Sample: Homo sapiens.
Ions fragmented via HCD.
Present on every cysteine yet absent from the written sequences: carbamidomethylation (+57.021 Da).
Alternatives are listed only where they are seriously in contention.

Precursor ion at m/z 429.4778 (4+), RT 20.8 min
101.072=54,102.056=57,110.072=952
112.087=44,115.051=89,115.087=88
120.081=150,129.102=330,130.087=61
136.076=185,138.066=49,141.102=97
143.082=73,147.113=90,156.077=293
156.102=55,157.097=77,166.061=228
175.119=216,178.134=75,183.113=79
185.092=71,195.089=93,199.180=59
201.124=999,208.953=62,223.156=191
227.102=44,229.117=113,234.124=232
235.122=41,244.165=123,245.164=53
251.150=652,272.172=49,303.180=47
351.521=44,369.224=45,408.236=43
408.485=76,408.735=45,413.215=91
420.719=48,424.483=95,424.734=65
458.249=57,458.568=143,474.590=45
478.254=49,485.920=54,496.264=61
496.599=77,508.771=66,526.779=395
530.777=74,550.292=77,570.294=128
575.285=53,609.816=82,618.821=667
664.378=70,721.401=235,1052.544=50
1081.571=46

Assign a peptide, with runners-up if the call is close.
DLLHPSPEEEKRKH, probability 99%

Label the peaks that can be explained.
y1 = 156.077, y7++ = 478.254, y8 = 1052.544, y8++ = 526.779, y8+++ = 351.521, y9++ = 570.294, y10++ = 618.821, y11+++ = 458.568, y12+++ = 496.264, b2 = 229.117, y1-H2O = 138.066, y10-H2O++ = 609.816, a2 = 201.124, int. PS-CO = 157.097, int. PS = 185.092, int. LH-CO = 223.156, int. PE = 227.102, int. LH = 251.150, immonium E = 102.056, immonium H = 110.072, immonium R-NH3 = 112.087, y12+++ isotope = 496.599

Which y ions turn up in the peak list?
y1, y7, y8, y9, y10, y11 and y12.

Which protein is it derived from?
Small ribosomal subunit protein eS27 (RPS27, P42677), residues 6 to 19.